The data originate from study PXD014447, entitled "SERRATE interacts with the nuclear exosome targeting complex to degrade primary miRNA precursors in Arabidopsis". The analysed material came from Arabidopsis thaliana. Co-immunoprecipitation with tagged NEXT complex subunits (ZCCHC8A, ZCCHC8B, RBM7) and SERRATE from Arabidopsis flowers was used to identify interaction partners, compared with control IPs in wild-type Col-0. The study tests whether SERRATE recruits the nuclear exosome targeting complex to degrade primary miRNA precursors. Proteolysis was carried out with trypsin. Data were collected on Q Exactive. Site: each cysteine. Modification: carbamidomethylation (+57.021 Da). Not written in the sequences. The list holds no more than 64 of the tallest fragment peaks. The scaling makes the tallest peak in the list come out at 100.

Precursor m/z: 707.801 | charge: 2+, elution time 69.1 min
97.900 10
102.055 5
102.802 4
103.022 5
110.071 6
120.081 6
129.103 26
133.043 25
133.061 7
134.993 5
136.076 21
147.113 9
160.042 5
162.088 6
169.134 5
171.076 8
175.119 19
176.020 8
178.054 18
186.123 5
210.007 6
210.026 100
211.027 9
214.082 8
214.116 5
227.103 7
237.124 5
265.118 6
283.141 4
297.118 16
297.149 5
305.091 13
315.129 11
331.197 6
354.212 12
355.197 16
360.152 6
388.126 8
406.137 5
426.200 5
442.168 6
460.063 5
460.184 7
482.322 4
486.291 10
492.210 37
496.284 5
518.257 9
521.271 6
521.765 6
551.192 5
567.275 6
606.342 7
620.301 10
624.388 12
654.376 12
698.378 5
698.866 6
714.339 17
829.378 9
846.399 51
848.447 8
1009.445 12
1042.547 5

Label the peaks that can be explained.
102.06 imm(E), 120.08 imm(F), 133.04 imm(C(cam)), 133.06 y1, 136.08 imm(Y), 305.09 b3, 355.20 int. PEK, 360.15 int. PDF, 388.13 b4-H2O, 406.14 b4, 492.21 y4, 518.26 int. YPEK, 551.19 b5-H2O, 567.28 int. PEKPD, 620.30 y5, 829.38 y7-NH3, 846.40 y7, 1009.45 y8

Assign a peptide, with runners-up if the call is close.
SGCTYPEKPDFN
Posterior probability: 0.99